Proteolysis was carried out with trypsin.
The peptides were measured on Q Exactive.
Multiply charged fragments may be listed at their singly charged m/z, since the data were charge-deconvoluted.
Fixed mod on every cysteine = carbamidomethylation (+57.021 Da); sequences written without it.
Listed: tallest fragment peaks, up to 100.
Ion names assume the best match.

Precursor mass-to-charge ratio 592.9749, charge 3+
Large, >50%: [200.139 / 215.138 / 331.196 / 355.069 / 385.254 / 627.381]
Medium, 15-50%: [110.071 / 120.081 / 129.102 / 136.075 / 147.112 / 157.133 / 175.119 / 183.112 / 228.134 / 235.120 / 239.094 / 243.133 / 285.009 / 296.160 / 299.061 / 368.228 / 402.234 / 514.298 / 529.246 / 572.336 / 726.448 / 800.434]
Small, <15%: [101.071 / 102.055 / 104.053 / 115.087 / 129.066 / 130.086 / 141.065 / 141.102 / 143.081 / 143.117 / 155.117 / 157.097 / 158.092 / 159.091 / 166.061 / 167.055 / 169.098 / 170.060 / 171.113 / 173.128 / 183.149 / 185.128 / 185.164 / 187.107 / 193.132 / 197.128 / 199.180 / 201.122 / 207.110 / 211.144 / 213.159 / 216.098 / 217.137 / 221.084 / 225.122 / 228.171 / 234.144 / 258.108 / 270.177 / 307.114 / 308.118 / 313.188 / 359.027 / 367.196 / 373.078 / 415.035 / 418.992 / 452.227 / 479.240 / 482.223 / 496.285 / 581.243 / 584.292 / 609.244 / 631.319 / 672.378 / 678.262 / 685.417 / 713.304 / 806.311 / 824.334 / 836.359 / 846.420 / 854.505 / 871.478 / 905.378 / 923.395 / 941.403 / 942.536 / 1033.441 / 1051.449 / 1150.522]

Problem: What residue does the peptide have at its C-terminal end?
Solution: That is arginine (R).

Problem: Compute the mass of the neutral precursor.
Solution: It is 1775.903 Da, since (m/z − 1.00728) × 3 gives that value.

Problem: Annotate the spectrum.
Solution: 175.12 y1 +R; 385.25 y3 +PI; 193.13 y3²⁺; 514.30 y4 +E; 627.38 y5 +I; 726.45 y6 +V; 854.51 y7 +Q; 228.13 b2 +NL; 836.36 b7; 923.40 b8 +S; 1051.45 b9 +Q; 1150.52 b10 +V; 158.09 y1-NH3; 368.23 y3-NH3; 496.29 y4-H2O; 905.38 b8-H2O; 1033.44 b9-H2O; 200.14 a2; 479.24 int. LPHM; 609.24 int. PHMNE; 101.07 immonium Q; 102.06 immonium E; 104.05 immonium M; 110.07 immonium H

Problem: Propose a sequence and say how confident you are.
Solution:
- NLPHMNESQVIEPIR, 0.99

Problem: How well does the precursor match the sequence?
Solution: The theoretical m/z is 592.9736, which gives an error of +2.3 ppm.

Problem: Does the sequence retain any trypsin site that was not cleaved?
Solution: There are none.